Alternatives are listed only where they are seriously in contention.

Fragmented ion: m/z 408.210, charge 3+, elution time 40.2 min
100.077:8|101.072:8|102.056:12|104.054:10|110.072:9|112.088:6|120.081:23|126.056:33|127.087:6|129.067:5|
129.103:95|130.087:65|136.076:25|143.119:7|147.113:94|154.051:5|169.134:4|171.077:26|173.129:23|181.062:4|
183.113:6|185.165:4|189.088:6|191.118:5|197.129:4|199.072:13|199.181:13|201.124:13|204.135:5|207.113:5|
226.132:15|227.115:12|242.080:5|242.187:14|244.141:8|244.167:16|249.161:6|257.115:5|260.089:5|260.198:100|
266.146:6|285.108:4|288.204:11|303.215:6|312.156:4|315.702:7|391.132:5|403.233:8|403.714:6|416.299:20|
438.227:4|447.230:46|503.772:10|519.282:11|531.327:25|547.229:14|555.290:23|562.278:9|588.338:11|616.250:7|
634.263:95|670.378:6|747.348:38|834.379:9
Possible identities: {"ESLSRMGSDLK": "99%"}
Modifications: none; Elemental formula: C49H87N15O19S; Matched intensity: 48%; Bond coverage: 6 of 10; Protein match: SEC23-interacting protein (SEC23IP, Q9Y6Y8); Residues the ladder does not order: E1-S2, R5-M6, G7-D9
Fragment annotation:
100.077:8 "?"|101.072:8 "?"|102.056:12 "a1"|104.054:10 "immonium M"|110.072:9 "?"|112.088:6 "immonium R-17"|120.081:23 "?"|126.056:33 "?"|127.087:6 "?"|129.067:5 "?"|
129.103:95 "y1-18"|130.087:65 "y1-17"|136.076:25 "?"|143.119:7 "?"|147.113:94 "y1"|154.051:5 "?"|169.134:4 "?"|171.077:26 "?"|173.129:23 "?"|181.062:4 "?"|
183.113:6 "?"|185.165:4 "?"|189.088:6 "a2"|191.118:5 "?"|197.129:4 "?"|199.072:13 "b2-18"|199.181:13 "?"|201.124:13 "?"|204.135:5 "?"|207.113:5 "?"|
226.132:15 "?"|227.115:12 "?"|242.080:5 "GSD-18 internal"|242.187:14 "y2-18"|244.141:8 "?"|244.167:16 "?"|249.161:6 "?"|257.115:5 "?"|260.089:5 "GSD internal"|260.198:100 "y2"|
266.146:6 "?"|285.108:4 "?"|288.204:11 "?"|303.215:6 "?"|312.156:4 "b3-18"|315.702:7 "?"|391.132:5 "MGSD internal"|403.233:8 "?"|403.714:6 "y7^2"|416.299:20 "?"|
438.227:4 "y8-18^2"|447.230:46 "y8^2"|503.772:10 "y9^2"|519.282:11 "y5"|531.327:25 "?"|547.229:14 "?"|555.290:23 "b5-18"|562.278:9 "?"|588.338:11 "?"|616.250:7 "?"|
634.263:95 "?"|670.378:6 "?"|747.348:38 "?"|834.379:9 "?"

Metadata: Organism(s): Homo sapiens. Sample details: method: Q Exactive, LC-MS/MS. Protease for the digest: trypsin. Fragmentation type: HCD.